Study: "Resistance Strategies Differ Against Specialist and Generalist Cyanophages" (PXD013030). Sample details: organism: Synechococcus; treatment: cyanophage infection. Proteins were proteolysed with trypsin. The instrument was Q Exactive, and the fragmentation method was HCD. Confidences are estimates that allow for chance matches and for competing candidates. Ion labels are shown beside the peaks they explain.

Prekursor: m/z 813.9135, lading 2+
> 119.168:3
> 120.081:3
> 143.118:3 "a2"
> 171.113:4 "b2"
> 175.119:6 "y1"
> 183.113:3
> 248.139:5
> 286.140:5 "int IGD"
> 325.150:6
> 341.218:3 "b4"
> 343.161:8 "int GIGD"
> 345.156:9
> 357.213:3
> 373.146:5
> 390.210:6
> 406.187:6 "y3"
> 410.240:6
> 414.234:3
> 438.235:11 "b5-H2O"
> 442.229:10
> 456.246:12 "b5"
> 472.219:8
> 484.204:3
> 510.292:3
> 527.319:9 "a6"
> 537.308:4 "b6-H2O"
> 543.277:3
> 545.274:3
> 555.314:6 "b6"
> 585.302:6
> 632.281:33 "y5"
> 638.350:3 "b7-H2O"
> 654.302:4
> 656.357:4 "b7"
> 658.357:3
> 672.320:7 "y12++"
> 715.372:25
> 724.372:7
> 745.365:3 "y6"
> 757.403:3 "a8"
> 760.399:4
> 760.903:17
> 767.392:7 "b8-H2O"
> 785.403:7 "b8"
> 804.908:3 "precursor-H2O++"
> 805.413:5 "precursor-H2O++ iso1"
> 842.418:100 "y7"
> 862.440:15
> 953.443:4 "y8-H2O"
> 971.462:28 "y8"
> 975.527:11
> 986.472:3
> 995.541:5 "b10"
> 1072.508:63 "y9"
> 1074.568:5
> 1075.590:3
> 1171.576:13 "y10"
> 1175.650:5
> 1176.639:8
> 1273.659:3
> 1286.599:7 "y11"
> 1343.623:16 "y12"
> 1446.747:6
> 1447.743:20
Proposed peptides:
- LGIGDVTEPLPQ(+0.98)AC(+57.02)R (0.98)
Modifications: deamidation on Q12 and carbamidomethylation on C14
Molecular formula: C69H115N19O24S
Error: +2.5 ppm
Explained intensity: 63%
Bonds covered: 11 of 14
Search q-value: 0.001
Precursor neutral mass: 1625.812 Da
Order not fixed by the main ion series: L1-G2, P11-Q12, A13-C14